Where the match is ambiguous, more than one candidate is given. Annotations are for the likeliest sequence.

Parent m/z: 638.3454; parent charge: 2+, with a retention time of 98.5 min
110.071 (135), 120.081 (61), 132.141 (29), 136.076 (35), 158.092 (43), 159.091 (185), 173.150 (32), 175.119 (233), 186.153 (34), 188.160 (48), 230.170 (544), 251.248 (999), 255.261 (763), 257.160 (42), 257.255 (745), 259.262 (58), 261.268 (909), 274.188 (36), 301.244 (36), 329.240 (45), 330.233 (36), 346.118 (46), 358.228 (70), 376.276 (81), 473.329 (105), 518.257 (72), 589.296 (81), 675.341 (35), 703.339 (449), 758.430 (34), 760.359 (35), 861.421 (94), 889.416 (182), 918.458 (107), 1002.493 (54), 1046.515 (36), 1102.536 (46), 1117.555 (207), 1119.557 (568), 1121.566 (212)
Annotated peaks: y1 (175.119), y2 (274.188), y6 (758.430), y7 (918.458), b1 (358.228), b2 (518.257), b3 (589.296), b4 (703.339), b5 (889.416), b6 (1002.493), y1-NH3 (158.092), y2-NH3 (257.160), a1 (330.233), a4 (675.341), a5 (861.421), internal-C(+57.02)AN (346.118), imm W (159.091), whole tag (230.170)
Assignment: (+229.16)-QC(+57.02)ANWLVR
Probability: 99%
Mods: a TMT 6/10/11-plex tag on the N-terminus and carbamidomethylation on C2
Chemical formula: C53[13C]4H91N16[15N]O14S
Theoretical neutral mass: 1274.6757 Da
Bond coverage: 7 of 7
Protein's organism: Mytilus galloprovincialis
Order not shown by the fragments: none

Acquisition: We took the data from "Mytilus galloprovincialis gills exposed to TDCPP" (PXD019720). Sample from Mytilus galloprovincialis. Conditions of this sample: run type: fraction series; material: gills; mixed conditions: control, solvent control (acetone) and TDCPP 10 µg/L at 7 and 28 days; extract: high pH reversed-phase peptide fraction; fraction: fraction 7. Protein digestion was performed with trypsin. Analysis was carried out on LTQ Orbitrap Elite.